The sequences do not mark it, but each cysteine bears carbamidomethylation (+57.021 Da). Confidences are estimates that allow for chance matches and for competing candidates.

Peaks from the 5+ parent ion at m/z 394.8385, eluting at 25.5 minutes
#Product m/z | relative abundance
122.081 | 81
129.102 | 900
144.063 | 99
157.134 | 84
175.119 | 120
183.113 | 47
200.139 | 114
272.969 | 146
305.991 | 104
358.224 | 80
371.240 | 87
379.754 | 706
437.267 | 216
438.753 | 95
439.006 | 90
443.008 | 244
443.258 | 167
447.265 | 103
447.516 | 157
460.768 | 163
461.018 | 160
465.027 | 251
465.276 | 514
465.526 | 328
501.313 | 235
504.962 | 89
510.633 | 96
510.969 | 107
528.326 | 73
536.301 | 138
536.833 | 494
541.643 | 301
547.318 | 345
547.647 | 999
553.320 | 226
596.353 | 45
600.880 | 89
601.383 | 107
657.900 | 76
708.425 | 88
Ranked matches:
1. LAKQNTNKAKDSLRKVR: confident, 99%
Chemical formula: C83H152N30O25
Mass error: +0.8 ppm
Backbone bonds with an ion: 10 of 16
Source protein: Ribosome-recycling factor, mitochondrial (MRRF, Q96E11)
Taxon: Homo sapiens
Observed mass: 1969.156 Da
Marked peaks:
y1: 175.119
y6^2: 379.754
y7^2: 437.267
y8^2: 501.313
y9^2: 536.833
y9^3: 358.224
y10^2: 600.880
y11^2: 657.900
y12^2: 708.425
y13^3: 510.633
y14^3: 553.320
y6-NH3^2: 371.240
a2: 157.134
internal-KAKD: 443.258
y13^3 isotope: 510.969
y10^2 isotope: 601.383

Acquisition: The specimen is from Homo sapiens. Digestion: trypsin. Fragmentation = HCD.